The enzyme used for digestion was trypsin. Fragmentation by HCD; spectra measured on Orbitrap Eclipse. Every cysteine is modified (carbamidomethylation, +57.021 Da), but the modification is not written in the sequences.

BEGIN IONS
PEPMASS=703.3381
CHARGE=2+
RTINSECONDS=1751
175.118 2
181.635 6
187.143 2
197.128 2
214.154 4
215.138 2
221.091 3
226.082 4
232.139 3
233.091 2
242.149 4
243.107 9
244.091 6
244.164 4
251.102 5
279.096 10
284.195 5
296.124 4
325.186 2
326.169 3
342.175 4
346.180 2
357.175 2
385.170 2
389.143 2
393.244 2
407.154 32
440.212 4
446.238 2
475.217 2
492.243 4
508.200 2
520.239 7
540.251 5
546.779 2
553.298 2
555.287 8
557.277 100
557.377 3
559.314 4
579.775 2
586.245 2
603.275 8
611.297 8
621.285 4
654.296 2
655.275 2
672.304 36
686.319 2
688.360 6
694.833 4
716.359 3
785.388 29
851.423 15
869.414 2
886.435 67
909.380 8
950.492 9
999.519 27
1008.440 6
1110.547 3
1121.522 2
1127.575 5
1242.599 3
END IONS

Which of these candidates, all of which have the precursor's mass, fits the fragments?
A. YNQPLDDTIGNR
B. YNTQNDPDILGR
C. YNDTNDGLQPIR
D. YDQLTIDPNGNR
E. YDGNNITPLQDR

Select D (YDQLTIDPNGNR). Matched ions (b and y): 3 for A, 3 for B, 2 for C, 13 for D and 4 for E.

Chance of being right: 99%
Fragment assignments: y1 175.118, internal-LT-CO 187.143, internal-LT-H2O 197.128, internal-QL-CO 214.154, internal-LT 215.138, internal-QL 242.149, internal-DQ 244.091, a2 251.102, b2 279.096, internal-IDP 326.169, y3 346.180, internal-DQL 357.175, b3-H2O 389.143, b3 407.154, internal-IDPN 440.212, a4 492.243, b4 520.239, y5-NH3 540.251, y10-H2O++ 555.287, y5 557.277, b5-H2O 603.275, b5 621.285, y6-H2O 654.296, y6-NH3 655.275, y6 672.304, b6-H2O 716.359, y7 785.388, y8-NH3 869.414, y8 886.435, y9 999.519, y10-NH3 1110.547, y10 1127.575, y11 1242.599